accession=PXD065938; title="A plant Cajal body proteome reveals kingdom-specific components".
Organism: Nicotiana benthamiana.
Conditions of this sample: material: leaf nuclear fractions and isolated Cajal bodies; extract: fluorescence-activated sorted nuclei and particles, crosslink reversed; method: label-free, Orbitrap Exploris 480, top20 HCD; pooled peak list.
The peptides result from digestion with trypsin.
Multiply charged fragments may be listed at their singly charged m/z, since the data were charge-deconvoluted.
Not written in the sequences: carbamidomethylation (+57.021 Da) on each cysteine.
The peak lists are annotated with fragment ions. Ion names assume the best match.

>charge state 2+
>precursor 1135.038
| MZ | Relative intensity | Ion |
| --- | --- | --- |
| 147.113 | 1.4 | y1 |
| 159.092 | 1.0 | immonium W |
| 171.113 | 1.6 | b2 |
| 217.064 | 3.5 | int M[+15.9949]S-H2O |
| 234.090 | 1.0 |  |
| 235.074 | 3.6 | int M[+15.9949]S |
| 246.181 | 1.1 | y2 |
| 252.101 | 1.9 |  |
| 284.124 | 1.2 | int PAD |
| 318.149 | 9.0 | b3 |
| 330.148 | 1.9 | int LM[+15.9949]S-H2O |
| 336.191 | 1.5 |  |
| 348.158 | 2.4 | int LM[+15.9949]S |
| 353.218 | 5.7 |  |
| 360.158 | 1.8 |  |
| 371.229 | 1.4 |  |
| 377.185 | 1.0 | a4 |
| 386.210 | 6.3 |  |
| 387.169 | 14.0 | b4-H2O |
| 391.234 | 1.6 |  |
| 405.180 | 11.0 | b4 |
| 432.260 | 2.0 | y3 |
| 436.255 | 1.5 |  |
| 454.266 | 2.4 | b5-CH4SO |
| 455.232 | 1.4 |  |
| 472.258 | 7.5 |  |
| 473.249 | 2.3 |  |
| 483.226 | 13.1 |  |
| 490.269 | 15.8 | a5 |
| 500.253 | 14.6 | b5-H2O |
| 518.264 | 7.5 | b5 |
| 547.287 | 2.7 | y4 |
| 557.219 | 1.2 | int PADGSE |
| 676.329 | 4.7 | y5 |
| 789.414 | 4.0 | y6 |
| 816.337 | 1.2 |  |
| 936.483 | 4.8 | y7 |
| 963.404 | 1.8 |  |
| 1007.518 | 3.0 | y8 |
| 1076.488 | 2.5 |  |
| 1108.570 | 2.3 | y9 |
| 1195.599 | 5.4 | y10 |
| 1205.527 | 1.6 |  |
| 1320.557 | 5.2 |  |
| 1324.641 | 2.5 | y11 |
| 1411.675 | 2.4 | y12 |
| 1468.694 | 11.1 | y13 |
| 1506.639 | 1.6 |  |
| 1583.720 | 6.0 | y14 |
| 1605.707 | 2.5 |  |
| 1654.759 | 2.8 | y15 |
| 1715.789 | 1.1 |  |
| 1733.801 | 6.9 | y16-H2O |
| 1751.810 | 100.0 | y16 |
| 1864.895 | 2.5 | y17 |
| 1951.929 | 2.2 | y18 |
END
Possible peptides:
#1 GLM[+15.9949]SLPADGSESTAFIEDWVK [0.99]
Monoisotopic mass: 2268.0620 Da; Explained intensity: 80%; Bond coverage: 19 of 20; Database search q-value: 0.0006; Measured neutral mass: 2268.061 Da